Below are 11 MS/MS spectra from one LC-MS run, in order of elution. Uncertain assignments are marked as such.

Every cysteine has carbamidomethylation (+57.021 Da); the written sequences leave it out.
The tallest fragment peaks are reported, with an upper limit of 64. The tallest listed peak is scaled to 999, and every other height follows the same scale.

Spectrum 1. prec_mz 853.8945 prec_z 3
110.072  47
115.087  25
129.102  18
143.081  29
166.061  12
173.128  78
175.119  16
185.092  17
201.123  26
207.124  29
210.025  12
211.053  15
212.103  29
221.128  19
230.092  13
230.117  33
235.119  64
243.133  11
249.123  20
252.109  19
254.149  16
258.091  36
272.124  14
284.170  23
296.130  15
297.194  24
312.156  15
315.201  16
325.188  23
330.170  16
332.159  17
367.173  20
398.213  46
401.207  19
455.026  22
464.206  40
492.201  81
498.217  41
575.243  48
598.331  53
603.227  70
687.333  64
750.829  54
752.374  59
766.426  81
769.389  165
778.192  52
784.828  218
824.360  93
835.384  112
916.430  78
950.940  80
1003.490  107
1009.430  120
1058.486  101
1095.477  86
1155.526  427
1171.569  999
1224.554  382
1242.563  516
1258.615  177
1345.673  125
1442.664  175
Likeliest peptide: no peptide assigned

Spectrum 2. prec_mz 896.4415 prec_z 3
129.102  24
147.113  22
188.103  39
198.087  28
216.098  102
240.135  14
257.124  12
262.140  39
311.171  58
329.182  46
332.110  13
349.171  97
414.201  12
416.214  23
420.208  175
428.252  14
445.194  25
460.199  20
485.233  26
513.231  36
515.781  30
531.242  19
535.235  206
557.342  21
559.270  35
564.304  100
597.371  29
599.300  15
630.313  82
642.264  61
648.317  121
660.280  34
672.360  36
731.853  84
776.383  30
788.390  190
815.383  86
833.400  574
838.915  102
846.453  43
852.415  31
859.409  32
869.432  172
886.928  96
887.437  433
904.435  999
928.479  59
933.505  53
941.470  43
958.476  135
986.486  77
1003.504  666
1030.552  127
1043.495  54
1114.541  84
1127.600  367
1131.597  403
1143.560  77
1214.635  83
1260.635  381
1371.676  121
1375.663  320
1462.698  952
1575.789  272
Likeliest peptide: no reliable match

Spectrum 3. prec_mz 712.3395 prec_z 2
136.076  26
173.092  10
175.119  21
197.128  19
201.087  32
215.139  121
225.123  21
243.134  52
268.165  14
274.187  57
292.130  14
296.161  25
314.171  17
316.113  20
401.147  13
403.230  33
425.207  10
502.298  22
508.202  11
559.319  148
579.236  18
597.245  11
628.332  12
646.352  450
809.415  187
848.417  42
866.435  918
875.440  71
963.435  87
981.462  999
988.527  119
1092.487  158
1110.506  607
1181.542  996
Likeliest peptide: none found

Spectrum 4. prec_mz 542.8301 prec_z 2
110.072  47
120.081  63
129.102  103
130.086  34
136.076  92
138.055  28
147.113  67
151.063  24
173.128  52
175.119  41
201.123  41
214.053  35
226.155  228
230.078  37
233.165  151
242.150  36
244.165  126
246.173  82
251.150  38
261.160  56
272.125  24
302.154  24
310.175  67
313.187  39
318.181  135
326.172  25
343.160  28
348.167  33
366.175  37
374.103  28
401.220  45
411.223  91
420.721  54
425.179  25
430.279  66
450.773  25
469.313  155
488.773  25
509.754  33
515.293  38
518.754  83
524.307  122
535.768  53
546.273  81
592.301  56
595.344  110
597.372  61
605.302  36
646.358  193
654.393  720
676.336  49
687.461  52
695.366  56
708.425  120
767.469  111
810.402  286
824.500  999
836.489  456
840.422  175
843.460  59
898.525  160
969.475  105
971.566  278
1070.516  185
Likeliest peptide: unassigned

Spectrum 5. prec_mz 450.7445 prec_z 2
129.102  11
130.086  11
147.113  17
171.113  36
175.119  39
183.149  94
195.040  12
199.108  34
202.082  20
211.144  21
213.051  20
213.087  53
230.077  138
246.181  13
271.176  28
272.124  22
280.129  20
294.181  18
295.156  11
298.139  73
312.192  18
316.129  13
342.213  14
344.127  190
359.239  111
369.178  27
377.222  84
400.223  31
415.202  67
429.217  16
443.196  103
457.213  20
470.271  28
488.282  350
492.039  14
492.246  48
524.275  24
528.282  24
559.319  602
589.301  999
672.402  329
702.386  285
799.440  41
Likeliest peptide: TPLEDAVR
Conf.: 25%
What each peak is: a2 = 171.113; y1 = 175.119; b2 = 199.108; b3-H2O = 294.181; y5^2 = 295.156; b3 = 312.192; y7^2 = 400.223; y5 = 589.301; y6 = 702.386; y7 = 799.440

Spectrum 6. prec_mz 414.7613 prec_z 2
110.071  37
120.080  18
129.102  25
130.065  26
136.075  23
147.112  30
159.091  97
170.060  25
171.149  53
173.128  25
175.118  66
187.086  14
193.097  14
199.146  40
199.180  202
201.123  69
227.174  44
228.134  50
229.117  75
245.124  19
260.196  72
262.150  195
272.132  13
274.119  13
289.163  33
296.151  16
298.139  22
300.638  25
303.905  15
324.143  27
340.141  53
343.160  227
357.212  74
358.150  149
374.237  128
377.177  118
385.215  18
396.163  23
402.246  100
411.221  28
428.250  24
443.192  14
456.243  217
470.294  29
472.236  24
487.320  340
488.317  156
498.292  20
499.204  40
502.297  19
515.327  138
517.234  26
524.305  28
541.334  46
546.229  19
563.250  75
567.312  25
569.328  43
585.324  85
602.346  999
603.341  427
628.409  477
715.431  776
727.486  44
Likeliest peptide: ILDLNLK
Conf.: 98%
What each peak is: y1-H2O = 129.102; y1 = 147.112; a2 = 199.180; LD-CO internal = 201.123; b2 = 227.174; LN internal = 228.134; LD internal = 229.117; y2 = 260.196; DLN internal = 343.160; y3-NH3 = 357.212; y3 = 374.237; LDLN internal = 456.243; y4-NH3 = 470.294; y4 = 487.320; a5 = 541.334; b5 = 569.328; y5-NH3 = 585.324; y5 = 602.346; y6 = 715.431
Probable co-eluting peptide: VVLLLGGR (2+, m/z 413.78): y1 = 175.118; y3 = 289.163; y4 = 402.246; y5 = 515.327; y6 = 628.409

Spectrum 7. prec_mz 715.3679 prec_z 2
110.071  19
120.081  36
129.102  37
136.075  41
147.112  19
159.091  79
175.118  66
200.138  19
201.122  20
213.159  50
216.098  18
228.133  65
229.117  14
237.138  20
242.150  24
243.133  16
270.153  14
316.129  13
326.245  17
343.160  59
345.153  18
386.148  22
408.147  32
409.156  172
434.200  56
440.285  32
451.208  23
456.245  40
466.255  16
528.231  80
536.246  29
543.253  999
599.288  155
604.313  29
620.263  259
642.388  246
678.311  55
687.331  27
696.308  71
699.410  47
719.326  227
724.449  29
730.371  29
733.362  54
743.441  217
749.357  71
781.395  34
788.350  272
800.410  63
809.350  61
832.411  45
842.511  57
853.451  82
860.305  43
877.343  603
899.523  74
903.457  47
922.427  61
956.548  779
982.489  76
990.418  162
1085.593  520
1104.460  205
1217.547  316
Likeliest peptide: SAWEGGVTPGSIIR
Conf.: 85%
What each peak is: imm W = 159.091; y1 = 175.118; EGGV internal = 343.160; b3 = 345.153; y6 = 642.388; y7 = 743.441; b8 = 788.350; y8 = 842.511; y9 = 899.523; y10 = 956.548; y11 = 1085.593

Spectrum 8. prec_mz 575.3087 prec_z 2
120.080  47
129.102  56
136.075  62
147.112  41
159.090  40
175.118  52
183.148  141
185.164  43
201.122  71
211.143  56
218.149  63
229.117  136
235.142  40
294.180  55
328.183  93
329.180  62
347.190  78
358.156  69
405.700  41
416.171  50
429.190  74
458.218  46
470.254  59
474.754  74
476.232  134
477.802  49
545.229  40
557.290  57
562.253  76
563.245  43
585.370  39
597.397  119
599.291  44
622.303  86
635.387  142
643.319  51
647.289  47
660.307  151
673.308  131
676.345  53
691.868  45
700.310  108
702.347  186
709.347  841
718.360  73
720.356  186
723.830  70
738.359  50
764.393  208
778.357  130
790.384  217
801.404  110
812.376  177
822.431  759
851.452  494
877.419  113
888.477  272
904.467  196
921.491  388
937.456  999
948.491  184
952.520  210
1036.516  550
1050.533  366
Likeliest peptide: unassigned

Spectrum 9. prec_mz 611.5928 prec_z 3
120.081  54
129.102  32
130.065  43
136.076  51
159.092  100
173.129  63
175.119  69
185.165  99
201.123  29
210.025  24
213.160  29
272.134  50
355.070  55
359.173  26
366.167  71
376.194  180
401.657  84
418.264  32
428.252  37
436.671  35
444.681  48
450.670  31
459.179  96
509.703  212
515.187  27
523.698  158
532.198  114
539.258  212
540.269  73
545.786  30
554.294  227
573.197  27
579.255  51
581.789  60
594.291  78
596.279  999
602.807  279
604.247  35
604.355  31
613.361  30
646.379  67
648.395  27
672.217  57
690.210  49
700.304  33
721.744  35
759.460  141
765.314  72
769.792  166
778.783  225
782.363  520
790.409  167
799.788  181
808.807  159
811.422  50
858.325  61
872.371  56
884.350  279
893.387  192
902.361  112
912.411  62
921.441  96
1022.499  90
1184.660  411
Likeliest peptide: no peptide assigned

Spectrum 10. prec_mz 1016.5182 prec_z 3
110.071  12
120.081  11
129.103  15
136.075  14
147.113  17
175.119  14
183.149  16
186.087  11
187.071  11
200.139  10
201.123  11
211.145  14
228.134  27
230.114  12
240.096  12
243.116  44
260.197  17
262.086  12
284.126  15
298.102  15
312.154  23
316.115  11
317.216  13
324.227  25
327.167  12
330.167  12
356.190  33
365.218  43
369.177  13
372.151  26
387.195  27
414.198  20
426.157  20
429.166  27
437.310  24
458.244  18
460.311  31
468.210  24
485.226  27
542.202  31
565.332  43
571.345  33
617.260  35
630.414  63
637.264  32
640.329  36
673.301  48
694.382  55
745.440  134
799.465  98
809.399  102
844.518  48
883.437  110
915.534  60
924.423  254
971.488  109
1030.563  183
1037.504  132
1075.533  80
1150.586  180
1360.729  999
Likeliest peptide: none found

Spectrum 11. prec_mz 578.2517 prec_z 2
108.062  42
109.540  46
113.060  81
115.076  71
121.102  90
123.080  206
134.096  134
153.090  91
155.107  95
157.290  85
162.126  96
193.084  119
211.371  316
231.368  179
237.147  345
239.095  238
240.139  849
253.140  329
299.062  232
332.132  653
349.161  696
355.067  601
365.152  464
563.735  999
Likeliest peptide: unassigned

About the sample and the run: Species: Polytomella sp. SAG 198.80. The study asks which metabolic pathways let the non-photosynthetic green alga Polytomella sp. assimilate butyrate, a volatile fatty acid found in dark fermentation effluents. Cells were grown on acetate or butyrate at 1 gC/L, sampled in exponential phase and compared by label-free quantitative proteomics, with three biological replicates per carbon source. Total cell proteins stacked in 12% SDS-PAGE, in-gel trypsin digestion; nanoLC-MS/MS on Ultimate 3000 RSLCnano with C18 column (80 min gradient) and Q Exactive HF; label-free MS1 quantification. Experimental condition: strain: SAG 198.80; material: cells; medium: HBP medium with butyrate (1 gC/L); time: exponential growth phase. The digestion used trypsin. Instrument used: Q Exactive HF.